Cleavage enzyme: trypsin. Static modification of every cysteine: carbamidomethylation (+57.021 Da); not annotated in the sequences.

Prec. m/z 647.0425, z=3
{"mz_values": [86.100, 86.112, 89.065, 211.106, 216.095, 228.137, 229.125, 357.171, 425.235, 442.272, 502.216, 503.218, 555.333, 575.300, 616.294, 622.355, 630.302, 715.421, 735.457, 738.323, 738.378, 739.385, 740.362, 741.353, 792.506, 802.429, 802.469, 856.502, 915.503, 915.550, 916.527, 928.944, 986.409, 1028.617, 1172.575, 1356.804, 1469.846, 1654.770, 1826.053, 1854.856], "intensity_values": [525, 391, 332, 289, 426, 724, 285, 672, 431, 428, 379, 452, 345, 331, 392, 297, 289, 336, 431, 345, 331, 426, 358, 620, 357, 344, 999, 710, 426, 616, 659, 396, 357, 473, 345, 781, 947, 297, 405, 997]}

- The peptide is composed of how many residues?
  Length: 17 residues.

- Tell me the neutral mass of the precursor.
  1938.106 Da, calculated as (m/z − 1.00728) × 3.

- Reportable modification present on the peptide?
  No, there is none to report.

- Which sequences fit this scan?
  LNEIILNTILSALNNRK (0.99)

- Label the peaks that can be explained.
  - 211.106: b2-NH3
- 228.137: b2
- 357.171: b3
- 622.355: y11(2+)
- 715.421: y6
- 735.457: y13(2+)
- 802.469: y7
- 856.502: y15(2+)
- 915.550: y8
- 1028.617: y9
- 1356.804: y12
- 1826.053: y16

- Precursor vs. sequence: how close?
  Expected m/z 647.0493; deviation -10.6 ppm.